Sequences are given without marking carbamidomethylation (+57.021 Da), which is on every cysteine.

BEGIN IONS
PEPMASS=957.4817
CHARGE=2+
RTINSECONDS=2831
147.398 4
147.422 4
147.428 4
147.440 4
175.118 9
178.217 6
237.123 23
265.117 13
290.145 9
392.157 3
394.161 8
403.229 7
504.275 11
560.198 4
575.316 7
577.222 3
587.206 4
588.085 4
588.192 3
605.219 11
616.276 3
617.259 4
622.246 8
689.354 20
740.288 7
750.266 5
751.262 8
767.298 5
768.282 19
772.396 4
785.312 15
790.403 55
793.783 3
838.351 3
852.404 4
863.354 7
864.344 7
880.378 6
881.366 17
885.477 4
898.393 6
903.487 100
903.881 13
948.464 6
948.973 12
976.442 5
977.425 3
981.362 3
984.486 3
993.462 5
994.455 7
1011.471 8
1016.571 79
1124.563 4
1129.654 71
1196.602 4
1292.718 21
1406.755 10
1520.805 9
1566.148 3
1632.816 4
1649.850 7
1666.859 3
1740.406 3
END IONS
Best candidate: TYENNYLILTNATLDR
Match confidence: 99%
Modifications: none | Cleavages seen: 14 of 15 | Order taken from the database: T1-Y2
Ions assigned: 175.118 = y1, 290.145 = y2, 403.229 = y3, 504.275 = y4, 575.316 = y5, 689.354 = y6, 790.403 = y7, 903.487 = y8, 1016.571 = y9, 1129.654 = y10, 1292.718 = y11, 1406.755 = y12, 1520.805 = y13, 1649.850 = y14, 265.117 = b2, 394.161 = b3, 622.246 = b5, 785.312 = b6, 898.393 = b7, 1011.471 = b8, 1124.563 = b9, 772.396 = y7-H2O, 885.477 = y8-H2O, 1632.816 = y14-NH3, 605.219 = b5-NH3, 767.298 = b6-H2O, 768.282 = b6-NH3, 880.378 = b7-H2O, 881.366 = b7-NH3, 993.462 = b8-H2O, 994.455 = b8-NH3, 237.123 = a2, 948.973 = parent-NH3^2+, 392.157 = internal NNY

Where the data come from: Experimental condition: run type: standard. For these spectra the fragmentation method was HCD. Material: synthetic peptides.